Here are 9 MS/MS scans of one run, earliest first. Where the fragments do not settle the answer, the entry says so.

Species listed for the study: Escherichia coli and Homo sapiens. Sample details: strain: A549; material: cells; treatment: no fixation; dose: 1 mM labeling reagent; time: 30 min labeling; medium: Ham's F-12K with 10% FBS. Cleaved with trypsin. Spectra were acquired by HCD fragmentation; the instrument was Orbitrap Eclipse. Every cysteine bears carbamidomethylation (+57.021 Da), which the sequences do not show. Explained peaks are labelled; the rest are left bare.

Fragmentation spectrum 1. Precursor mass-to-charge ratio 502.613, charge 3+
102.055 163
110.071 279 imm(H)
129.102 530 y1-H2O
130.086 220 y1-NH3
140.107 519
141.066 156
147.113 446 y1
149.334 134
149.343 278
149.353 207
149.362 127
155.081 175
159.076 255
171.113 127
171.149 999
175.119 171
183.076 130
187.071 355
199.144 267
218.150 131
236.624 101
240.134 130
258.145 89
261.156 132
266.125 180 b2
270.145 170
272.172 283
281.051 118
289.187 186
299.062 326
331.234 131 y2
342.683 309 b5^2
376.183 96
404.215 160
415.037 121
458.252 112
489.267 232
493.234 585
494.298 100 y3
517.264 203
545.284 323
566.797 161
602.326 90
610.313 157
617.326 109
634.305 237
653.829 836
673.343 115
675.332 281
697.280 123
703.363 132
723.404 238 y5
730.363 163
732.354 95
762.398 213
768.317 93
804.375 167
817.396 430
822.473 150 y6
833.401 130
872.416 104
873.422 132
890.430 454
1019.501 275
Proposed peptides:
1. HQPHK[Propionyl]VTQYK[Propionyl]K (uncertain, 40%)

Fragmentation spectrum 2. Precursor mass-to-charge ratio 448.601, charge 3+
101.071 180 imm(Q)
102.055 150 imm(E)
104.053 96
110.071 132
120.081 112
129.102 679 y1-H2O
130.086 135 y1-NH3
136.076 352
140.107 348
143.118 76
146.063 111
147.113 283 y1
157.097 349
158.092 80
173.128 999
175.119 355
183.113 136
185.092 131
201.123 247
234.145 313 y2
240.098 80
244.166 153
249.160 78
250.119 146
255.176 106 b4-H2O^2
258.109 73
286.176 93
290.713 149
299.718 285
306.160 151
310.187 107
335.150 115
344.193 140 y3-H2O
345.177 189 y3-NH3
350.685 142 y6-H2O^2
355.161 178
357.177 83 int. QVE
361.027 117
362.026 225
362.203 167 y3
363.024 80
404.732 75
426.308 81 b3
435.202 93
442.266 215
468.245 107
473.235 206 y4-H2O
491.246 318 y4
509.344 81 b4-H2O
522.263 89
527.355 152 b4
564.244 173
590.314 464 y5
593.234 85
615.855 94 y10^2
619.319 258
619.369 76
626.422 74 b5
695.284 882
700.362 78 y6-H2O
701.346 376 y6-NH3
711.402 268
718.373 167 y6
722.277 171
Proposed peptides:
1. IKK[Propionyl]TVQVEQSK (favoured, 65%)
2. IK[Propionyl]KTVQVEQSK (outside chance, 25%)
The peaks do not settle the modification site.
Organism: Homo sapiens

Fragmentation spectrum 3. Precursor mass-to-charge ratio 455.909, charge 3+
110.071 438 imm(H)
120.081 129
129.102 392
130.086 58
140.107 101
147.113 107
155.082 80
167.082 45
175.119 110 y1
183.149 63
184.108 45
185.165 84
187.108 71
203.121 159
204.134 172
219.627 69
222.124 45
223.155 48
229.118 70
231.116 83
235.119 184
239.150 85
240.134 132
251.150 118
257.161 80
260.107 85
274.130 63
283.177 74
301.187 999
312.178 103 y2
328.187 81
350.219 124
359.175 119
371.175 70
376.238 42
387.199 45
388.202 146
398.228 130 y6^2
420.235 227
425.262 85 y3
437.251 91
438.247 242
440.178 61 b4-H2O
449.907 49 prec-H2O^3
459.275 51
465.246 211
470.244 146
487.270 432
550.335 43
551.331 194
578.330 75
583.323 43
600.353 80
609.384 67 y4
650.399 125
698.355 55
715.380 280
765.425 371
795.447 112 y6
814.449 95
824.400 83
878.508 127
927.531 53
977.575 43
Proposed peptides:
1. QAEEIGEK[Propionyl]LHR (uncertain, 40%)

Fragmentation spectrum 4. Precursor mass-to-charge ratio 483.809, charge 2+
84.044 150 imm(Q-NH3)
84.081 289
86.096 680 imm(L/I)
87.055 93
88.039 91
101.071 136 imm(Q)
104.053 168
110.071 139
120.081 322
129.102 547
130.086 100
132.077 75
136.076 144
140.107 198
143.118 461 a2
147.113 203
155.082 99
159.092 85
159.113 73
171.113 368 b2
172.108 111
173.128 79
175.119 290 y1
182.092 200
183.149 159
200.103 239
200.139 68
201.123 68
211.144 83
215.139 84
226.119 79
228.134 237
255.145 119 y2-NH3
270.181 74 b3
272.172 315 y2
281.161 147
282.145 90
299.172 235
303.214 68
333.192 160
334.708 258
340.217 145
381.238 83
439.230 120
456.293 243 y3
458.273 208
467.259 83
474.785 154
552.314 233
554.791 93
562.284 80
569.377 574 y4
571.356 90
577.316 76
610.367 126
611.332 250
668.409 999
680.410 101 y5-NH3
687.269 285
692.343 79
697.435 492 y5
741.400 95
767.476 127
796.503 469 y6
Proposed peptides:
1. AVVQLK[Propionyl]PR (probable, 90%)
PTMs: propionylation on K6
Intensity explained: 35%
Bonds covered: 6 of 7
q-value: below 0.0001
Organism: Homo sapiens

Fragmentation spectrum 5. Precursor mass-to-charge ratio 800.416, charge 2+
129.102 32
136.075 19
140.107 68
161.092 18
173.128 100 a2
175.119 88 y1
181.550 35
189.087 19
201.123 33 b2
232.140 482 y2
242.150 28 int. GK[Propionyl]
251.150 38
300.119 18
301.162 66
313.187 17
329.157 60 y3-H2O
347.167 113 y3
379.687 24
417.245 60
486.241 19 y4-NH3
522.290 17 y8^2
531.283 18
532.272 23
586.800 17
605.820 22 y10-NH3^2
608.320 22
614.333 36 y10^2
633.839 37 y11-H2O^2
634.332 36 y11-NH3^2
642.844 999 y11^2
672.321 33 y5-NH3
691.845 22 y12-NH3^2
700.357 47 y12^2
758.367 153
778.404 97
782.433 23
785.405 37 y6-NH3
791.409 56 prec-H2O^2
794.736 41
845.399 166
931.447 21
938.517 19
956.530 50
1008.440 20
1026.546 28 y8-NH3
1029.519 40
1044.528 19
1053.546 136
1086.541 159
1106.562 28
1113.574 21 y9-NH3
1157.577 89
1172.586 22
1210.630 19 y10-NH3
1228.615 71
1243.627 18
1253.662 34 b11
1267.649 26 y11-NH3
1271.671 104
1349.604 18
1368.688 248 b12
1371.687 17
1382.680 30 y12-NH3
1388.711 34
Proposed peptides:
1. TVDGPSGK[Propionyl]LWRDGR (probable, 90%)
PTMs: propionylation on K8
Intensity explained: 59%
Bonds covered: 7 of 13
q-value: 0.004
Organism: Homo sapiens

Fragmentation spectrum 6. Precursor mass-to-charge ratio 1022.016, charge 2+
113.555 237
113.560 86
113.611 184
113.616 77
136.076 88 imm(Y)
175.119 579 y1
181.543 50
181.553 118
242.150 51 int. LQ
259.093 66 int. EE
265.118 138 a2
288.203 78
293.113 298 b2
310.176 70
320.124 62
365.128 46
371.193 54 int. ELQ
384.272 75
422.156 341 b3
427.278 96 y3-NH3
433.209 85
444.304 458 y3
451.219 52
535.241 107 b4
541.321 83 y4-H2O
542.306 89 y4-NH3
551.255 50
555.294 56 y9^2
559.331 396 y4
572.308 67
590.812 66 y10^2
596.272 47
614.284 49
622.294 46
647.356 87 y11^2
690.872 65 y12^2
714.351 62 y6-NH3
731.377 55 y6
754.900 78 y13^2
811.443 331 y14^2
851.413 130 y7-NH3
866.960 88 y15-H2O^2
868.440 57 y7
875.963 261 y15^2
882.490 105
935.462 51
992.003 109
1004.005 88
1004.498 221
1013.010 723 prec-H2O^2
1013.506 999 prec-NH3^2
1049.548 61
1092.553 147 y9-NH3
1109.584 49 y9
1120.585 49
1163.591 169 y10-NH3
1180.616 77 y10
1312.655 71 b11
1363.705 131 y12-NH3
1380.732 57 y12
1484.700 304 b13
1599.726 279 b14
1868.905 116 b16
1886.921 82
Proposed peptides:
1. YEELQSLAGK[Propionyl]HGDDLRR (probable, 90%)
PTMs: propionylation on K10
Intensity explained: 76%
Bonds covered: 12 of 16
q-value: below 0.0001
Organism: Homo sapiens

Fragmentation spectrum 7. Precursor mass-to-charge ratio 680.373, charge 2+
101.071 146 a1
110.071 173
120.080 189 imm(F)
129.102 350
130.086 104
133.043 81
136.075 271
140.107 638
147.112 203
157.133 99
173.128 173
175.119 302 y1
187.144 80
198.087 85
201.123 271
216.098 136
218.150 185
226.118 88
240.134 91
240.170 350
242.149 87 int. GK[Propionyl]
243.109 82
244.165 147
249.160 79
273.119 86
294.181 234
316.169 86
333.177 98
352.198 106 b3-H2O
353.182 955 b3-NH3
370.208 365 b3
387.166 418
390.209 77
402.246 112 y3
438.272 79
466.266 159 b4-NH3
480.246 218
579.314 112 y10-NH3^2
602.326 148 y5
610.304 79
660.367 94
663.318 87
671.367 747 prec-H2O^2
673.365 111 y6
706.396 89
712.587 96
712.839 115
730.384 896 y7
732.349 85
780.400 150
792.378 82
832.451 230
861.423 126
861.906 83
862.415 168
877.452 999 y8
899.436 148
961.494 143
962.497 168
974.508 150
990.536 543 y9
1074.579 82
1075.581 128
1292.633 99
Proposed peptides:
1. QGK[Propionyl]LFGAAEVQR (probable, 90%)
PTMs: propionylation on K3
Intensity explained: 45%
Bonds covered: 7 of 11
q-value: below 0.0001
Organism: Homo sapiens

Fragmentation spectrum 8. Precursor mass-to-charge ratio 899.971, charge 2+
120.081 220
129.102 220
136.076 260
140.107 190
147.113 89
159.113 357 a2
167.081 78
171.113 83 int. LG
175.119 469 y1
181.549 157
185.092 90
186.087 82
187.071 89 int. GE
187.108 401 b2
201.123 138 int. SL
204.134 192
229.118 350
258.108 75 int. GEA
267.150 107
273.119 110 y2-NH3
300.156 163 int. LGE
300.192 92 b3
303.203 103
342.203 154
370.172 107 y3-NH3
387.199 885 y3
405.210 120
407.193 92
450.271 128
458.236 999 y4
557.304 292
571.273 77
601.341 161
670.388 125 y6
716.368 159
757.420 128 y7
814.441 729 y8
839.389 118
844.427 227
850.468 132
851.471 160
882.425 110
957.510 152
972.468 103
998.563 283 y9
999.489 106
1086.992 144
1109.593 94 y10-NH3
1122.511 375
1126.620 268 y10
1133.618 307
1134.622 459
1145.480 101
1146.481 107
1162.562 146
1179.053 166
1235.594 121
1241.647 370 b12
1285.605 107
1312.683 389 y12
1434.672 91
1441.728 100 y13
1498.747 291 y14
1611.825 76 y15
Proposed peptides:
1. SVLGEADQK[Propionyl]GSLVAPDR isolated at M+1 (probable, 90%)
PTMs: propionylation on K9
Intensity explained: 51%
Bonds covered: 13 of 16
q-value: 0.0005
Organism: Homo sapiens

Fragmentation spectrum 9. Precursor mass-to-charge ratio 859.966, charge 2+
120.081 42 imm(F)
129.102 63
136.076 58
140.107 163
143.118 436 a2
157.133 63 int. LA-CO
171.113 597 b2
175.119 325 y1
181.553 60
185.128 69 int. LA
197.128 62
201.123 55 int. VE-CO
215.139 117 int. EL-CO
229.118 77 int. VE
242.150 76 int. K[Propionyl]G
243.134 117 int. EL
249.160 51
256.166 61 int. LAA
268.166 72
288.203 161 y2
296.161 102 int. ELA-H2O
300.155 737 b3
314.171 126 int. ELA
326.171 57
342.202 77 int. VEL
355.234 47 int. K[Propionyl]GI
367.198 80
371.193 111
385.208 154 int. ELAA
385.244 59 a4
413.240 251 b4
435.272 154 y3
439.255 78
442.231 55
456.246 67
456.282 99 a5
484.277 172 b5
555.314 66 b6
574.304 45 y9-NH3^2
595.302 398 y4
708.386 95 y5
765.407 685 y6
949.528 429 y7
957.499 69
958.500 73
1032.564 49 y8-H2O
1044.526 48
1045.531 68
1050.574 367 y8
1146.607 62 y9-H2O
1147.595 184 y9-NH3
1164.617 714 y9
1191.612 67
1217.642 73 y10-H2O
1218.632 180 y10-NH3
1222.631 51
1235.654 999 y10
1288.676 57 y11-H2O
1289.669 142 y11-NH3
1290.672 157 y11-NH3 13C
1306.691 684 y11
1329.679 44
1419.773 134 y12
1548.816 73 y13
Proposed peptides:
1. AVELAANTK[Propionyl]GICFIR (probable, 90%)
PTMs: propionylation on K9
Intensity explained: 87%
Bonds covered: 13 of 14
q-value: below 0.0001
Organism: Homo sapiens